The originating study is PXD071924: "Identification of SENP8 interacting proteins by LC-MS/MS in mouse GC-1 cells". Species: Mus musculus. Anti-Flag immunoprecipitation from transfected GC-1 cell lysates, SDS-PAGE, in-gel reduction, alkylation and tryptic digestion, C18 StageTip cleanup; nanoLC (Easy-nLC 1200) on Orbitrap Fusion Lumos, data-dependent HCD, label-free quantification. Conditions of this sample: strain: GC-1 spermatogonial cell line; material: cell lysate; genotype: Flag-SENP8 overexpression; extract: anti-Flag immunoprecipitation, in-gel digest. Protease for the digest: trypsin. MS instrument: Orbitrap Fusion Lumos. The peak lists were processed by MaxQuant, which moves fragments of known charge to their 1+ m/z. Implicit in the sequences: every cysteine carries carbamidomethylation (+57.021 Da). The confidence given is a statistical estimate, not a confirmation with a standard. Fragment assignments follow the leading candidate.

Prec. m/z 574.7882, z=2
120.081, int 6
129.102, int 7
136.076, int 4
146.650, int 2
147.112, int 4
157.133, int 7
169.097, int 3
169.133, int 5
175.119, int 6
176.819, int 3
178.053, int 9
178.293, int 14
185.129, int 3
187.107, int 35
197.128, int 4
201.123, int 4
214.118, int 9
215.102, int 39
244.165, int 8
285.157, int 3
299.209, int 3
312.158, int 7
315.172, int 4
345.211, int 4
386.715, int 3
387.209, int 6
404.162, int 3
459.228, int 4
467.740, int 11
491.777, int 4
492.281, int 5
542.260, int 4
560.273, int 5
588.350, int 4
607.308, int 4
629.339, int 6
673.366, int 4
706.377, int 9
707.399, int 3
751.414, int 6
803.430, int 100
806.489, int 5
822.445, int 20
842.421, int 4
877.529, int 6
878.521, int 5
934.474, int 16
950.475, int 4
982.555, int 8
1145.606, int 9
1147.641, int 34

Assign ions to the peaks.
- 147.112: y1
- 244.165: y2
- 345.211: y3
- 492.281: y4
- 607.308: y5
- 706.377: y6
- 803.430: y7
- 934.474: y8
- 467.740: y8^2
- 215.102: b2
- 542.260: b5
- 129.102: y1-H2O
- 459.228: y8-NH3^2
- 187.107: a2
- 169.133: internal PV-CO
- 197.128: internal PV
- 312.158: internal PVD
- 560.273: internal PVDFT
- 120.081: imm F

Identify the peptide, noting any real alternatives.
DVMPVDFTPK, probability 99%